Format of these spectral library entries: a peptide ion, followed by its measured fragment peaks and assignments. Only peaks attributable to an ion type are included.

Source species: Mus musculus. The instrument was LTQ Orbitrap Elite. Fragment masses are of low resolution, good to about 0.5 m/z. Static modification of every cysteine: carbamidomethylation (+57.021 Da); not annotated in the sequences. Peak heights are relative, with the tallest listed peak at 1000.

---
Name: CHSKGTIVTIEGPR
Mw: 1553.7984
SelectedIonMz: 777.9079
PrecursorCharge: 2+
mz_values: [298.07, 329.27, 443.23, 571.29, 672.40, 769.03, 884.67, 1042.69, 1043.79, 1170.80, 1257.78, 1258.86]
intensity_values: [153, 110, 302, 154, 117, 1000, 156, 525, 123, 96, 226, 159]
annotation: ["b2", "y3", "y8^2+", "y5", "y6", "p-18^2+", "y8", "y10", "y10 isotope", "y11", "y12", "y12 isotope"]
Posterior probability: 99%